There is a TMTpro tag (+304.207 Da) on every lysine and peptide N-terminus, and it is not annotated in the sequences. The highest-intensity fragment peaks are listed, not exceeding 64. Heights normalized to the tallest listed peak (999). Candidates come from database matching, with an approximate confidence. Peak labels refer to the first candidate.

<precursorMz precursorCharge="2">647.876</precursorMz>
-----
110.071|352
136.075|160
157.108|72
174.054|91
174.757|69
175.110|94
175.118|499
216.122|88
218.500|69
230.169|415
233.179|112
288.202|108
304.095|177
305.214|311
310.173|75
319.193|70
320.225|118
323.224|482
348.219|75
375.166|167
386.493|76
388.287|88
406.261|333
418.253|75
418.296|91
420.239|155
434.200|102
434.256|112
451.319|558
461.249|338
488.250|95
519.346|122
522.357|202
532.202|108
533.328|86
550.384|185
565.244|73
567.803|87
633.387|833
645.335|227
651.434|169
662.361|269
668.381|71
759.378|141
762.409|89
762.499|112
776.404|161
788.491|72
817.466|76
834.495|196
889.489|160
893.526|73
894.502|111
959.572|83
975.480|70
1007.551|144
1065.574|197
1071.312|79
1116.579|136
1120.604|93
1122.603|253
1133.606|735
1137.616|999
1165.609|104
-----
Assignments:
- y1+, 175.118
- y2+, 288.202
- y5+, 662.361
- y6+, 776.404
- y7+, 889.489
- b1+, 406.261
- b2+, 519.346
- b3+, 633.387
- b5+, 817.466
- b6+, 1007.551
- y1-H2O+, 157.108
- y3-NH3+, 461.249
- y5-NH3+, 645.335
- y6-NH3+, 759.378
- int. PSW[Trp->Kynurenin], 375.166
- int. PSW[Trp->Kynurenin]L, 488.250
- cleaved tag, 305.214
Putative peptide: TLNPSW[Trp->Kynurenin]LR (confidence 0.90)
PTMs: oxidation to kynurenine on W6; Intensity explained: 33%; Protein: Mitochondrial potassium channel ATP-binding subunit (Abcb8, Q9CXJ4); Residues: 522-529; Precursor neutral mass: 1293.737 Da; Residues the ladder does not order: P4-S5

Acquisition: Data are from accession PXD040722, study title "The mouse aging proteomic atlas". Species: Mus musculus. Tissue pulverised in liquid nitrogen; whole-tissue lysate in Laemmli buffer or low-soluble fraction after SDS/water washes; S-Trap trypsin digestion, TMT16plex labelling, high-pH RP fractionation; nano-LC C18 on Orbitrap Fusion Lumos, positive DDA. The digesting enzyme was trypsin. Acquisition instrument: Orbitrap Fusion Lumos.